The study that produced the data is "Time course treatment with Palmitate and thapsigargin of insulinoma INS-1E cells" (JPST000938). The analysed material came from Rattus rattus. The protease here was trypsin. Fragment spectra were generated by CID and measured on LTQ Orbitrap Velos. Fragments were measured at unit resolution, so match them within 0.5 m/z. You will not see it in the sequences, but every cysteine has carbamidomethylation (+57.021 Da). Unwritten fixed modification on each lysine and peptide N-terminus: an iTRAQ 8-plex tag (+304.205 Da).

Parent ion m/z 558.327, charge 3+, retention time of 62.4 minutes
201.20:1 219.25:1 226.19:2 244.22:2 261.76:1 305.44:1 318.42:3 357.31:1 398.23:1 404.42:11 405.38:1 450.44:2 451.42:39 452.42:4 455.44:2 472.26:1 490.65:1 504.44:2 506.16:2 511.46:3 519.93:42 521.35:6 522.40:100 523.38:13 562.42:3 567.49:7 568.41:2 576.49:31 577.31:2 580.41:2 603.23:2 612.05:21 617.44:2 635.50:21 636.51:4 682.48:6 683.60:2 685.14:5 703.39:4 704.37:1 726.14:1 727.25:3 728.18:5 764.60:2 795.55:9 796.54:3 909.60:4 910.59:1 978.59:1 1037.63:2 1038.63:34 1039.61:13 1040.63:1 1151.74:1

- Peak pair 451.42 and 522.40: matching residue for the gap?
  For a gap of 70.98, the match is alanine (A), with residue mass 71.04.

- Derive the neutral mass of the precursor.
  Computed: 1671.959 Da. Method: (m/z − 1.00728) × 3.

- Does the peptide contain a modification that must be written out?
  The answer is no.

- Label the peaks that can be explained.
  451.42 [y1] | 522.40 [y2] | 635.50 [y3] | 318.42 [y3^2] | 764.60 [y4] | 404.42 [b1] | 682.48 [b3] | 795.55 [b4] | 909.60 [b5] | 455.44 [b5^2] | 1038.63 [b6] | 519.93 [b6^2] | 1151.74 [b7] | 576.49 [b7^2] | 612.05 [b8^2] | 405.38 [b1 isotope] | 452.42 [y1 isotope] | 523.38 [y2 isotope] | 636.51 [y3 isotope] | 683.60 [b3 isotope] | 796.54 [b4 isotope] | 910.59 [b5 isotope] | 1039.61 [b6 isotope]

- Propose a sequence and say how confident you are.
  VYDLNEIAK [secure, 99%]

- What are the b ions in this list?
  b1, b3, b4, b5, b6, b7 and b8.

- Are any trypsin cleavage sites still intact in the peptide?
  No missed cleavages.